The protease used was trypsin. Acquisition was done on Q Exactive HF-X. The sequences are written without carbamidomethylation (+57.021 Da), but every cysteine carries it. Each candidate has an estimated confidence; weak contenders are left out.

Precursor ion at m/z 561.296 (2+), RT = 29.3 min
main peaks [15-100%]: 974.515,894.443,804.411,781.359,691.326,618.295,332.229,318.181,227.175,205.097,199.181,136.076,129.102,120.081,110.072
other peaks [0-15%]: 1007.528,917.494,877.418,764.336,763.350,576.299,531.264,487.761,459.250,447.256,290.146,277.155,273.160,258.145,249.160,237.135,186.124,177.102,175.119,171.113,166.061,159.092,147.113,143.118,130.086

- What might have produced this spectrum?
  FGLLDEDGKK [high, 99%]

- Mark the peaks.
  147.113 = y1, 332.229 = y3, 447.256 = y4, 576.299 = y5, 691.326 = y6, 804.411 = y7, 917.494 = y8, 459.250 = y8²⁺, 974.515 = y9, 487.761 = y9²⁺, 205.097 = b2, 318.181 = b3, 129.102 = y1-H2O, 130.086 = y1-NH3, 177.102 = a2, 120.081 = imm(F)

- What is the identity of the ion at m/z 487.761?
  The ion y9²⁺ gives the peak at m/z 487.761; it corresponds to the last 9 residues (GLLDEDGKK), charge 2+.

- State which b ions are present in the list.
  b2 and b3.